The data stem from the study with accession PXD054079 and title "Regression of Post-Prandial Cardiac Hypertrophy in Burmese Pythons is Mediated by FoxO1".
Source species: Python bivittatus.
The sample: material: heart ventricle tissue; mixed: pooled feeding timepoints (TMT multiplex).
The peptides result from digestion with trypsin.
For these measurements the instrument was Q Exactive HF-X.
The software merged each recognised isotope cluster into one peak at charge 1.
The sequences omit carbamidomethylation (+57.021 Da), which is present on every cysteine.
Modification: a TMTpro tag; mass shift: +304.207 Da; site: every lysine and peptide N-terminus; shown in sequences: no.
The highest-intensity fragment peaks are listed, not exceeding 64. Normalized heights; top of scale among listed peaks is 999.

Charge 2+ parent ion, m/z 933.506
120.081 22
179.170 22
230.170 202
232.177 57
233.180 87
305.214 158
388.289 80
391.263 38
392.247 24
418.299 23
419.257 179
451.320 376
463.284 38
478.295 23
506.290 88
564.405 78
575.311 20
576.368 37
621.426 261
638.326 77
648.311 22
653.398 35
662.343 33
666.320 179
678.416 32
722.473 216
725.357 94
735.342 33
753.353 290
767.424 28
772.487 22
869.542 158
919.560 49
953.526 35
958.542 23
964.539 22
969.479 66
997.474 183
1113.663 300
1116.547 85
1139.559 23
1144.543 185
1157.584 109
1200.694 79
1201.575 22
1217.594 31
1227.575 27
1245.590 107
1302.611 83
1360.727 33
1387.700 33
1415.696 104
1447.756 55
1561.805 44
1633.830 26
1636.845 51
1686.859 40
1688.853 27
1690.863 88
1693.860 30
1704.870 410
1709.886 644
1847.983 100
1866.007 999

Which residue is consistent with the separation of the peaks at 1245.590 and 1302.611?
The peaks are 57.021 apart, matching glycine (G) with residue mass 57.021.

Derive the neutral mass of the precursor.
Neutral mass: 1864.997 Da; formula: (m/z − 1.00728) × 2.

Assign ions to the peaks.
451.32 y1 +K, 564.41 y2 +L, 621.43 y3 +G, 722.47 y4 +T, 869.54 y5 +F, 1113.66 y7 +PF, 1200.69 y8 +S, 1360.73 y9 +C, 1447.76 y10 +S, 419.26 b1 +N, 506.29 b2 +S, 666.32 b3 +C, 753.35 b4 +S, 997.47 b6 +PF, 1144.54 b7 +F, 1245.59 b8 +T, 1302.61 b9 +G, 1415.70 b10 +L, 648.31 b3-H2O, 735.34 b4-H2O, 1227.58 b8-H2O, 391.26 a1, 478.30 a2, 638.33 a3, 725.36 a4, 969.48 a6, 1116.55 a7, 1217.59 a8, 1387.70 a10, 1866.01 precursor, 120.08 imm(F), 305.21 tag ion

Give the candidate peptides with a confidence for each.
NSCSPFFTGLK, near certain, 99%